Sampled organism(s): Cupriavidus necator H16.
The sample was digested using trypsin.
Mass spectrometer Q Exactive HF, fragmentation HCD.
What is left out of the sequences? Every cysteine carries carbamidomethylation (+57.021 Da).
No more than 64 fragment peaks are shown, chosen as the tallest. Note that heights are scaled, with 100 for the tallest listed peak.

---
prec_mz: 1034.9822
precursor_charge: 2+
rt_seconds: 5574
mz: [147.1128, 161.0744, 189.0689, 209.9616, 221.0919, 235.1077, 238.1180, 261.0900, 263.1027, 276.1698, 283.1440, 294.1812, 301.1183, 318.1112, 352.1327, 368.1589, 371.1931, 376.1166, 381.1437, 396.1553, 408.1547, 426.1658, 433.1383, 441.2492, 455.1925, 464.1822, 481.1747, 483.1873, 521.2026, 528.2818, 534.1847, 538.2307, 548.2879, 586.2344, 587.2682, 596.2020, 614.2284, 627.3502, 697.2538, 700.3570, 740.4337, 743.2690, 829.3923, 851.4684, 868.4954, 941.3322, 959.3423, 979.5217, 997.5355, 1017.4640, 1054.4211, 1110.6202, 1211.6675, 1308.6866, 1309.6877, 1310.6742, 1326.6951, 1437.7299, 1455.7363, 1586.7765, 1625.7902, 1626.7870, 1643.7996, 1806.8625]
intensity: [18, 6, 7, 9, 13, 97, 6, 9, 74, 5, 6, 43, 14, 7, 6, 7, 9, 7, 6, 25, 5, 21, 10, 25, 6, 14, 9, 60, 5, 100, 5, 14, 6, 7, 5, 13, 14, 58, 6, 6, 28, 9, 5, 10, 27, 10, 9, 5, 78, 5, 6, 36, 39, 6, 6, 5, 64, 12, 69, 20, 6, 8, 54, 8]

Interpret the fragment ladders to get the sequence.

Neutral precursor mass: 2067.950 Da, from m/z 1034.9822 at charge 2+.

y series | from C-terminus | start H2O + H+ (19.018):
y1 147.1128: +128.0950 = K
y2 294.1812: +147.0684 = F
y3 441.2492: +147.0680 = F
y4 528.2818: +87.0326 = S
y5 627.3502: +99.0684 = V
y6 740.4337: +113.0835 = L/I
y7 868.4954: +128.0617 = Q
y8 997.5355: +129.0401 = E
y9 1110.6202: +113.0847 = L/I
y10 1211.6675: +101.0473 = T
y11 1326.6951: +115.0276 = D
y12 1455.7363: +129.0412 = E
y13 1586.7765: +131.0402 = M
y14 1643.7996: +57.0231 = G
y15 1806.8625: +163.0629 = Y
What remains between the final y ion and the whole peptide (MH+)? 262.09 = a gap that fits D + F, or M + M (order open)

b series, read from the N-terminus, beginning at a proton (1.007):
b2 263.1027: +262.0954 = a gap that fits D + F, or M + M (order open)
b3 426.1658: +163.0631 = Y
b4 483.1873: +57.0215 = G
b5 614.2284: +131.0411 = M
b6 743.2690: +129.0406 = E
b8 959.3423: +216.0733 = a gap that fits D + T, or E + S (order open)

Combined: (262.0954 Da)YGMEDTLEQLVSFFK. These steps give only the mass of each gap. L stands for leucine or isoleucine, which have the same mass.

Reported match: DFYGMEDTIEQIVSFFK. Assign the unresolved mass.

262.0954 Da is DF, whose residues add up to 262.095.
Whole peptide: calculated 2067.950 Da, measured 2067.950.

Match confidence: almost certain, 99%
Labelled peaks: y4+ at 528.2818, a2+ at 235.1077, y8+ at 997.5355, b2+ at 263.1027, y12+ at 1455.7363, y11+ at 1326.6951, b4+ at 483.1873, y5+ at 627.3502, y14+ at 1643.7996, y2+ at 294.1812, y10+ at 1211.6675, y9+ at 1110.6202, y6+ at 740.4337, y7+ at 868.4954, y3+ at 441.2492, b3+ at 426.1658, y13+ at 1586.7765, y1+ at 147.1128, b5+ at 614.2284, internal YG at 221.0919, y12-H2O+ at 1437.7299, b8-H2O+ at 941.3322, internal GMED at 433.1383, y7-NH3+ at 851.4684, internal YGME at 481.1747, b6+ at 743.2690, internal ME at 261.0900, b8+ at 959.3423, internal IEQ at 371.1931, y15+ at 1806.8625, y14-H2O+ iso1 at 1626.7870, internal GME at 318.1112, internal FYG at 368.1589, internal MED at 376.1166, internal GM at 189.0689, a5+ at 586.2344, internal GM-CO at 161.0744, b9-H2O+ at 1054.4211, a4+ at 455.1925, y14-H2O+ at 1625.7902, y11-H2O+ iso1 at 1309.6877, y11-H2O+ at 1308.6866, internal YGM at 352.1327, y8-H2O+ at 979.5217, b3-H2O+ at 408.1547, y2-H2O+ at 276.1698